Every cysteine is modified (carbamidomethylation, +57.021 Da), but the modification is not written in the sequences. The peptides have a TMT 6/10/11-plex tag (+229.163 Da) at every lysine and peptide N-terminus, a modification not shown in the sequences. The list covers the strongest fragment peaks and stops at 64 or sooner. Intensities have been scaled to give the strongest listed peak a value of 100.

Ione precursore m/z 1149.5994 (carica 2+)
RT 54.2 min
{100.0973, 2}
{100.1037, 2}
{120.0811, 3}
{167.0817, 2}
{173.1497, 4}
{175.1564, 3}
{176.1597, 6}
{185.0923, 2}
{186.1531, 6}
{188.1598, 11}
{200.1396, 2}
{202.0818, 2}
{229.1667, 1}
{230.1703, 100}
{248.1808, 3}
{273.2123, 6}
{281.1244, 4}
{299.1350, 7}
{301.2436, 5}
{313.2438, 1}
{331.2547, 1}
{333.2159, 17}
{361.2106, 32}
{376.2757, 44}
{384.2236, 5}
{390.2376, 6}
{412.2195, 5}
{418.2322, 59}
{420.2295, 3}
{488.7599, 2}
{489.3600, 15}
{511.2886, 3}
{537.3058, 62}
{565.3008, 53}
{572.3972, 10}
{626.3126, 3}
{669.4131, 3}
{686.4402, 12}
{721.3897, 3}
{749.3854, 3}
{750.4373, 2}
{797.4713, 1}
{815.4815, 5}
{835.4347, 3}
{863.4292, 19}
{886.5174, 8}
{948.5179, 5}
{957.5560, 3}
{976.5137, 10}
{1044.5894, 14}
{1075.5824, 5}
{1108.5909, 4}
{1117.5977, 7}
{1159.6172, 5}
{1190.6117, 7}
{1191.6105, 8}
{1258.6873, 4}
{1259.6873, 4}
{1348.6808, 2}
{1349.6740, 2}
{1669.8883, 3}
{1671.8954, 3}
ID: MGFPSNIVDSAAENM[+15.9949]IK
Posterior probability: 99%
Mods: oxidation on M15
Formula: C94[13C]8H166N22[15N]2O31S2
Backbone bonds with an ion: 12 of 16
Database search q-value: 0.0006
Protein: Succinate--CoA ligase [ADP-forming] subunit beta, mitochondrial (Sucla2, Q9Z2I9)
Position in protein: 226-242
Species: Mus musculus
Fragment matches: {"120.0811": "immonium F", "167.0817": "PS-18 internal", "185.0923": "PS internal", "202.0818": "SN internal", "230.1703": "intact tag", "281.1244": "PSN-18 internal", "299.1350": "PSN internal", "333.2159": "a1", "361.2106": "b1", "376.2757": "y1", "390.2376": "a2", "412.2195": "PSNI internal", "418.2322": "b2", "489.3600": "y2", "511.2886": "PSNIV internal", "537.3058": "a3", "565.3008": "b3", "572.3972": "y3-64", "626.3126": "PSNIVD internal", "686.4402": "y4-64", "721.3897": "a5", "749.3854": "b5", "750.4373": "y4", "815.4815": "y5-64", "835.4347": "a6", "863.4292": "b6", "886.5174": "y6-64", "948.5179": "a7", "957.5560": "y7-64", "976.5137": "b7", "1044.5894": "y8-64", "1075.5824": "b8", "1108.5909": "y8", "1117.5977": "p-64^2+", "1159.6172": "y9-64", "1190.6117": "b9", "1191.6105": "b9 isotope", "1258.6873": "y10-64", "1259.6873": "y10-64 isotope", "1348.6808": "b11", "1349.6740": "b11 isotope", "1669.8883": "y14-64"}

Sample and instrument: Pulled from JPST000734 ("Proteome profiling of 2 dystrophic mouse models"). The biological material was derived from Mus musculus. The sample: strain: C57BL/6 background; material: tibialis anterior muscle; health: mixed: healthy and Duchenne muscular dystrophy models; time: 16 weeks of age; multiplexed genotypes: wild type, mdx, mdx52 (3 mice each); fraction: IEF fraction 44. The protease here was trypsin. Instrument: Q Exactive; fragmentation: HCD.